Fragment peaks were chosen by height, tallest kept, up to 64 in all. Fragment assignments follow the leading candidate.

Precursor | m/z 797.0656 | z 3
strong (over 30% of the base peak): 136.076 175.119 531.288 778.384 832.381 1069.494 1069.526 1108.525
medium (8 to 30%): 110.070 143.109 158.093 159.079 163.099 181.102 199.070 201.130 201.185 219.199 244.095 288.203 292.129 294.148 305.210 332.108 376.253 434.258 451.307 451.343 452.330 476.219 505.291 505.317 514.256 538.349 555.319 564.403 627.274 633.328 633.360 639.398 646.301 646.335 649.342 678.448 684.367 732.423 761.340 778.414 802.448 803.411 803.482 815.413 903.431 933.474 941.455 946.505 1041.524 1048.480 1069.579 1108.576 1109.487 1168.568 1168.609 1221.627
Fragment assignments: 175.119 y1, 288.203 y2, 531.288 y4, 761.340 y6, 832.381 y7, 1108.525 y9, 1221.627 y10, 376.253 b1, 505.291 b2, 649.342 b4, 778.384 b5, 941.455 b6, 1069.526 b7, 1168.568 b8, 158.093 y1-NH3, 514.256 y4-NH3, 292.129 internal YQ, 136.076 imm. Y, 305.210 whole tag
Proposed sequence: (itraq8)-AEGSEYQVLYIADDNEIR - 0.99
Modified residues: an iTRAQ 8-plex tag on the N-terminus | Mass error: -0.1 ppm | Explained intensity: 48% | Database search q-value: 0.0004 | From protein: EGF-like domain-containing protein (LRP1, A0ABI7YCZ1) | Position in protein: 3862-3879 | Species: Felis catus | Precursor neutral mass: 2388.175 Da

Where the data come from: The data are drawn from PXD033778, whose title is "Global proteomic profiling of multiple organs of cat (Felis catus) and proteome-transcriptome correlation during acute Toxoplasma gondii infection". Sample species: Felis catus. Experimental condition: time: 7 days post-infection. Digestion was done with trypsin. Data acquired on TripleTOF 5600.